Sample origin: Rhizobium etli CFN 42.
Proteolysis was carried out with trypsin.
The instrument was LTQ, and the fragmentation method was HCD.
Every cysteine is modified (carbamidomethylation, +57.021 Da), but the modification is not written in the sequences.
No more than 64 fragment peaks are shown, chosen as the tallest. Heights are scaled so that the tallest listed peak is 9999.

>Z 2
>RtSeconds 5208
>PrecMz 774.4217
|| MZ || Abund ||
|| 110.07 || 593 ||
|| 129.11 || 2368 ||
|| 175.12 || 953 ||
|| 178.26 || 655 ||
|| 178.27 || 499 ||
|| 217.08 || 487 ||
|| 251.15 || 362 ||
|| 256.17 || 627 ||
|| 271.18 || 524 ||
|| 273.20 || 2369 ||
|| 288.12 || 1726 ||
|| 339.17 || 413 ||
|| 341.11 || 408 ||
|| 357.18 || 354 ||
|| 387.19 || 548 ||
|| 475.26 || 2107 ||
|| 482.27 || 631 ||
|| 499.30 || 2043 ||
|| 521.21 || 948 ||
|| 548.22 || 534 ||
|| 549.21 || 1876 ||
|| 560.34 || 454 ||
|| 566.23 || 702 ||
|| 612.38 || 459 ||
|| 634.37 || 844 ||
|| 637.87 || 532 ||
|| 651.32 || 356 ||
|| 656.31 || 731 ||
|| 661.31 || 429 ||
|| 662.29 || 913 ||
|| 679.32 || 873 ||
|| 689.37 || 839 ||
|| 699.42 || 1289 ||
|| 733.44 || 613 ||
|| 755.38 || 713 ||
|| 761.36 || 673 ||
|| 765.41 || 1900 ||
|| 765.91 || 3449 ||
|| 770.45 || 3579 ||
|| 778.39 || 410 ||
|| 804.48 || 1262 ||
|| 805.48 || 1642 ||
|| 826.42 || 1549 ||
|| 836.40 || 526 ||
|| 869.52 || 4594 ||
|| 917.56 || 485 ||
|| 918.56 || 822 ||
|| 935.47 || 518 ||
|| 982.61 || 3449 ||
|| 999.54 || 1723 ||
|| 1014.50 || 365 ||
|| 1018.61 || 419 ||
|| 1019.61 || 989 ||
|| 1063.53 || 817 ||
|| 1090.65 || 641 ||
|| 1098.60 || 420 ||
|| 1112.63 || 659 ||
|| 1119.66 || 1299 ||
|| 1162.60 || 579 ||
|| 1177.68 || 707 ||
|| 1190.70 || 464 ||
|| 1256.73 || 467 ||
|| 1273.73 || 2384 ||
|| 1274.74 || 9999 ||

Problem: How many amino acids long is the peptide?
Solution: Length: 14 residues.

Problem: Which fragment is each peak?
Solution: 175.12 y1; 499.30 y4; 612.38 y5; 699.42 y6; 770.45 y7; 869.52 y8; 982.61 y9; 1119.66 y10; 560.34 y10^2; 1190.70 y11; 566.23 b5; 679.32 b6; 778.39 b7; 482.27 y4-NH3; 341.11 b3-NH3; 548.22 b5-H2O; 549.21 b5-NH3; 661.31 b6-H2O; 662.29 b6-NH3; 761.36 b7-NH3; 651.32 a6; 765.41 prec-H2O^2; 765.91 prec-NH3^2; 251.15 HL internal; 110.07 immonium H

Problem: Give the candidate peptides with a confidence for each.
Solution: QNDAHLVASIPQVR
Estimated confidence: 99%
Other contenders: none

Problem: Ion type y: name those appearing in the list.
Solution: y1, y4, y5, y6, y7, y8, y9, y10 and y11.

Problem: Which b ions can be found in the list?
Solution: b5, b6 and b7.

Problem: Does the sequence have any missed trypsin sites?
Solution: Missed sites: 0.